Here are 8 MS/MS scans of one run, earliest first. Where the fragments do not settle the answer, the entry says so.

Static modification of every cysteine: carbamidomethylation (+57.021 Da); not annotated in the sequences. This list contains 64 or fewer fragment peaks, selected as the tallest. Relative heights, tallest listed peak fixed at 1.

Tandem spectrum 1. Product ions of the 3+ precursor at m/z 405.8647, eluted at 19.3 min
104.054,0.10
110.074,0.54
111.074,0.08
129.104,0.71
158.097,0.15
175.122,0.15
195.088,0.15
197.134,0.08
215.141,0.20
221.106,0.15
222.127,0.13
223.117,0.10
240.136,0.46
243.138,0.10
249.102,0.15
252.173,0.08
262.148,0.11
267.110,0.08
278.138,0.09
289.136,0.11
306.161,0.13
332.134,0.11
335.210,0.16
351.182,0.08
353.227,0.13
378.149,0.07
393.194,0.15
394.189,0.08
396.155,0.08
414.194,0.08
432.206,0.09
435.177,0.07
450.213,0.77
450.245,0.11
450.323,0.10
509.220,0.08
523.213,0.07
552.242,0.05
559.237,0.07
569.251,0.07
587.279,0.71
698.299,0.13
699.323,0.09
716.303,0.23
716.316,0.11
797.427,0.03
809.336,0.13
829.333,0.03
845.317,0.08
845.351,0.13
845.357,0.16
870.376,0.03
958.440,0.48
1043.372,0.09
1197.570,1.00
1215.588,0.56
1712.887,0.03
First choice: EKIEEHGSMR
Conf.: 99%
Fragment assignments: 175.122 -> y1+; 306.161 -> y2+; 393.194 -> y3+; 450.213 -> y4+; 587.279 -> y5+; 716.316 -> y6+; 845.357 -> y7+; 958.440 -> y8+; 289.136 -> y2-NH3+; 432.206 -> y4-H2O+; 698.299 -> y6-H2O+; 240.136 -> b2-H2O+; 1215.588 -> parent+; 195.088 -> internal HG; 267.110 -> internal EH; 396.155 -> internal EEH; 104.054 -> immonium M; 110.074 -> immonium H

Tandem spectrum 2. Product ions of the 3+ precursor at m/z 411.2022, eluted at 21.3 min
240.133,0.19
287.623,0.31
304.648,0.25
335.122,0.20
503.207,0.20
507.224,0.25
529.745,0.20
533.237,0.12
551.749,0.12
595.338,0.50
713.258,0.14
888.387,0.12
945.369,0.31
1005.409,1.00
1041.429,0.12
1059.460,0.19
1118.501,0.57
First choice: IINQCENANR
Conf.: 60%
Lower-ranked matches: something else (prob. 40%)
Fragment assignments: 1005.409 -> y8+; 503.207 -> y8++; 1118.501 -> y9+

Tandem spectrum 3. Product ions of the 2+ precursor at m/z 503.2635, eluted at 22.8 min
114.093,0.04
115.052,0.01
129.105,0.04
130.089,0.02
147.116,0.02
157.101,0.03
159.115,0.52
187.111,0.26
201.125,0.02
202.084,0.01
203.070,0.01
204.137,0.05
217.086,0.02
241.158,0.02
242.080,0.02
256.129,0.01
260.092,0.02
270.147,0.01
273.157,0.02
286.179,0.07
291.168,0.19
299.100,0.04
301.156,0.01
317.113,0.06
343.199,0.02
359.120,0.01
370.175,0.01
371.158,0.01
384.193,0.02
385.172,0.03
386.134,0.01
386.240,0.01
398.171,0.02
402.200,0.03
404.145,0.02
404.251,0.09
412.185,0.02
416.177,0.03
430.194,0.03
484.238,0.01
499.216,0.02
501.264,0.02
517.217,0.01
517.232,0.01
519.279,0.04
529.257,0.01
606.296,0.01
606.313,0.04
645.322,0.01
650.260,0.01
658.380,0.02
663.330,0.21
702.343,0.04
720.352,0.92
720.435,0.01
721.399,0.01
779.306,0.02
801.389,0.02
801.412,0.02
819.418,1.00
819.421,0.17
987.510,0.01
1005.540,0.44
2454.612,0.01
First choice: SVVGGSDLSGK
Conf.: 99%
Fragment assignments: 147.116 -> y1+; 204.137 -> y2+; 291.168 -> y3+; 404.251 -> y4+; 519.279 -> y5+; 606.313 -> y6+; 663.330 -> y7+; 720.352 -> y8+; 819.421 -> y9+; 187.111 -> b2+; 286.179 -> b3+; 343.199 -> b4+; 130.089 -> y1-NH3+; 273.157 -> y3-H2O+; 386.240 -> y4-H2O+; 501.264 -> y5-H2O+; 645.322 -> y7-H2O+; 702.343 -> y8-H2O+; 801.412 -> y9-H2O+; 159.115 -> a2+; 115.052 -> internal GG; 201.125 -> internal LS; 202.084 -> internal GGS; 317.113 -> internal GGSD

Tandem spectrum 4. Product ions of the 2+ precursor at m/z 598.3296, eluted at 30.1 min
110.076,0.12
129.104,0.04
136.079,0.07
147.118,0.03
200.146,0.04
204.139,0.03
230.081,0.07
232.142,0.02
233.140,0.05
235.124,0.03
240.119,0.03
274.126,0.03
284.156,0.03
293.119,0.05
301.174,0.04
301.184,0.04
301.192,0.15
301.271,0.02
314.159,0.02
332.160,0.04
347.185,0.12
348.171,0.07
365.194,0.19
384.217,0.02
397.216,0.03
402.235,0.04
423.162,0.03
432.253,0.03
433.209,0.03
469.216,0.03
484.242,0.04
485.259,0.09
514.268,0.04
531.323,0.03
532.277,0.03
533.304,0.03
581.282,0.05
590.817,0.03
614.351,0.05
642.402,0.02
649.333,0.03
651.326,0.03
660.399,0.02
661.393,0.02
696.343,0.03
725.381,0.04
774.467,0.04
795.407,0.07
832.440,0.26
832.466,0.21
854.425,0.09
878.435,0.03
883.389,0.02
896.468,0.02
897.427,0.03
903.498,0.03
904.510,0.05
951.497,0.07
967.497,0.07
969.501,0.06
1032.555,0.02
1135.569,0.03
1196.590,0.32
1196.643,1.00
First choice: unknown

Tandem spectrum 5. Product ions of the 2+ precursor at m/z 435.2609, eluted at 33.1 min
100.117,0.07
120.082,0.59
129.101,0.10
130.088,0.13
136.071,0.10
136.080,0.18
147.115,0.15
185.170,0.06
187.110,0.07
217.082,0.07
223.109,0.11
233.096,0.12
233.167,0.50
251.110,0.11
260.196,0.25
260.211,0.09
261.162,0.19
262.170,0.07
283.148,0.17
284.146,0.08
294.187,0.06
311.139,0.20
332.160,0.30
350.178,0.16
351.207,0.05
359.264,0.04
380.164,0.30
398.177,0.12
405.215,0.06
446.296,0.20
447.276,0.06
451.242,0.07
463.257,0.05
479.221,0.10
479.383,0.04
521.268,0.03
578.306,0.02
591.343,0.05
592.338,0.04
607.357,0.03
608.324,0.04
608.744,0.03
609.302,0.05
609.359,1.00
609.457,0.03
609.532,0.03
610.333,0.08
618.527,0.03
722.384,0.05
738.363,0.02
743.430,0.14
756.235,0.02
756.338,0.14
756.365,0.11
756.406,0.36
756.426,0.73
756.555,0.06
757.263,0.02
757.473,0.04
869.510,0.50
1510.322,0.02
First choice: IFYSVLK
Conf.: 99%
Fragment assignments: 147.115 -> y1+; 260.196 -> y2+; 359.264 -> y3+; 446.296 -> y4+; 609.359 -> y5+; 756.426 -> y6+; 261.162 -> b2+; 129.101 -> y1-H2O+; 130.088 -> y1-NH3+; 591.343 -> y5-H2O+; 592.338 -> y5-NH3+; 233.167 -> a2+; 869.510 -> parent+; 311.139 -> internal FY; 463.257 -> internal YSVL; 120.082 -> immonium F

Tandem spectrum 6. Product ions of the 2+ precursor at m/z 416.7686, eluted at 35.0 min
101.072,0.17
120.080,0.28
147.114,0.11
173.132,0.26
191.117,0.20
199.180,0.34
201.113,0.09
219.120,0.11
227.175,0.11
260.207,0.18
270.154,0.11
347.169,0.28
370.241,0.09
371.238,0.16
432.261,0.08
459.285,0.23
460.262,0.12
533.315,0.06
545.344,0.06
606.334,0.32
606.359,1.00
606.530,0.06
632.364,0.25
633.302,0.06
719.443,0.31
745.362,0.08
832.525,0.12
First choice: LLFAQLK
Conf.: 75%
Lower-ranked matches: something else (prob. 25%)
Fragment assignments: 147.114 -> y1+; 606.359 -> y5+; 719.443 -> y6+; 227.175 -> b2+; 370.241 -> y3-H2O+; 199.180 -> a2+; 832.525 -> parent+; 347.169 -> internal FAQ; 120.080 -> immonium F

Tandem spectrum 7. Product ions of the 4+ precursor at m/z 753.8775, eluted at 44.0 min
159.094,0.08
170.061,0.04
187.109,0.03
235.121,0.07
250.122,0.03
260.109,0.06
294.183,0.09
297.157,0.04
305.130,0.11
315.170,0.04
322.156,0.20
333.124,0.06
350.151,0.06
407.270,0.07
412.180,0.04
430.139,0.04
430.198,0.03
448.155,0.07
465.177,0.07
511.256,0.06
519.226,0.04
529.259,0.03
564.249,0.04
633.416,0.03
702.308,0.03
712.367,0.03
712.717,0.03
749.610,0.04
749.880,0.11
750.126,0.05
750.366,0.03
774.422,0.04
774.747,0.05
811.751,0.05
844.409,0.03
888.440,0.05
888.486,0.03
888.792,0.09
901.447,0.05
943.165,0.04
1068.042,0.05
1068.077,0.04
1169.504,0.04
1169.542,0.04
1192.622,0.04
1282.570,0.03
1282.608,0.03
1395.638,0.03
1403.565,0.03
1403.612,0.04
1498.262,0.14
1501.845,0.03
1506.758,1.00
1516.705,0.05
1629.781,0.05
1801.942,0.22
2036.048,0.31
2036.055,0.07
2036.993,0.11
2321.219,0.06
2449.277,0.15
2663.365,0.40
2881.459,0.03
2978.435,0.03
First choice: WYDVQSVVPHPGSRPDSLEDDLILFK
Conf.: 90%
Fragment assignments: 294.183 -> y2+; 407.270 -> y3+; 1801.942 -> y16+; 2036.048 -> y18+; 1068.077 -> y19++; 712.367 -> y19+++; 2321.219 -> y21+; 774.422 -> y21+++; 2449.277 -> y22+; 2663.365 -> y24+; 350.151 -> b2+; 465.177 -> b3+; 564.249 -> b4+; 844.409 -> b15-H2O++; 322.156 -> a2+; 1506.758 -> parent++; 430.198 -> internal DVQS; 159.094 -> immonium W

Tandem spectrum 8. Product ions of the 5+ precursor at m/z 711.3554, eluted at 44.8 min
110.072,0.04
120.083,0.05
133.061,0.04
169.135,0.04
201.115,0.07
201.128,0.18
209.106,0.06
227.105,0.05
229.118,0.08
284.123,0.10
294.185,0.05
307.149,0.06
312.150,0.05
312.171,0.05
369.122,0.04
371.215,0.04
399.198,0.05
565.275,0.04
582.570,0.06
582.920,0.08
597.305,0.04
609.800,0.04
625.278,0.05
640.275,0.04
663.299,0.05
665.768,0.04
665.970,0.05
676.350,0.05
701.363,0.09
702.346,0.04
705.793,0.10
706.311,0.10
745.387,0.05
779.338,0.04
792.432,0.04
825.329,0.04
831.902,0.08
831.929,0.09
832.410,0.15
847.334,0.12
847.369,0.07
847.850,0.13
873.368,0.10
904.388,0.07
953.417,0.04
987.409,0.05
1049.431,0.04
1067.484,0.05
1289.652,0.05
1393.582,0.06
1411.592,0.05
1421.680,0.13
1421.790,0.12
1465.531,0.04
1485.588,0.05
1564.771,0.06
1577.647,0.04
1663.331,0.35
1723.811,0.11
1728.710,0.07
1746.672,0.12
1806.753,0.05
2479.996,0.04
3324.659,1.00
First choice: DIPVDSPELKEVLGHSIAQLNTENDHPFYFK
Conf.: 60%
Lower-ranked matches: something else (prob. 40%)
Fragment assignments: 294.185 -> y2+; 701.363 -> y5+; 1067.484 -> y8+; 706.311 -> y11++; 1723.811 -> y14+; 1564.771 -> y27++; 3324.659 -> y29+; 229.118 -> b2+; 625.278 -> internal PVDSPE; 110.072 -> immonium H; 120.083 -> immonium F

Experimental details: Sampled organism(s): Mus musculus. The protease here was trypsin. The instrument was TripleTOF 5600.